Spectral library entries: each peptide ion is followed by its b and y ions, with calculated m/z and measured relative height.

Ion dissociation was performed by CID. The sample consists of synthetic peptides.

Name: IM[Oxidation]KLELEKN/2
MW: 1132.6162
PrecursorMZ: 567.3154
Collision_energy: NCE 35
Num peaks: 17
261.127 33 b2
316.178 3 b5^2
373.208 3 y6^2
389.222 10 b3
390.198 17 y3
437.256 17 y7^2
501.289 100 b8^2
502.306 10 b4
503.282 31 y4
510.773 32 y8^2
631.348 17 b5
632.325 25 y5
744.432 18 b6
745.409 35 y6
873.504 90 y7
1001.570 11 b8
1020.539 4 y8

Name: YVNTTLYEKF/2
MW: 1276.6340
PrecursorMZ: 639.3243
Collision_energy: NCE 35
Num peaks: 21
263.139 26 b2
294.181 19 y2
377.182 10 b3
400.713 1 y6^2
423.224 11 y3
451.237 1 y7^2
478.230 12 b4
508.258 10 y8^2
556.785 8 b9^2
557.793 4 y9^2
579.277 15 b5
586.287 46 y4
692.361 15 b6
699.371 28 y5
800.419 25 y6
855.425 7 b7
901.467 22 y7
984.467 28 b8
1015.509 100 y8
1112.562 18 b9
1114.578 5 y9

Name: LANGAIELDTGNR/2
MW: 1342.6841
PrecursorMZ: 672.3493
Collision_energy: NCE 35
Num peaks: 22
289.162 3 y2
299.171 3 b3
346.183 10 y3
356.193 10 b4
427.230 15 b5
447.231 40 y4
494.757 7 y9^2
523.267 26 y10^2
540.314 20 b6
562.258 46 y5
580.289 29 y11^2
615.807 6 y12^2
782.441 13 b8
804.385 100 y7
897.468 16 b9
917.469 76 y8
988.506 13 y9
998.515 7 b10
1045.527 12 y10
1055.537 2 b11
1159.570 7 y11
1169.580 3 b12

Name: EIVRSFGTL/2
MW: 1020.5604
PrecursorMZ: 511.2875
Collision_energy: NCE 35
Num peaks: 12
233.150 16 y2
243.134 11 b2
290.171 21 y3
437.239 100 y4
445.740 37 b8^2
446.766 11 y8^2
498.303 5 b4
524.271 5 y5
680.373 37 y6
732.404 16 b6
779.441 32 y7
890.473 11 b8

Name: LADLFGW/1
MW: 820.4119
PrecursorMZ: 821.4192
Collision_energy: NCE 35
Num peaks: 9
262.119 2 y2
300.155 12 b3
409.187 15 y3
413.239 13 b4
522.271 4 y4
560.308 56 b5
617.329 100 b6
637.298 11 y5
708.335 9 y6

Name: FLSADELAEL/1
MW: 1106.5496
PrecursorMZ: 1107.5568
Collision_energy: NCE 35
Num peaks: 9
534.256 3 b5
574.308 2 y5
663.298 5 b6
689.335 5 y6
760.372 1 y7
776.383 14 b7
847.420 30 b8
960.488 1 y9
976.462 100 b9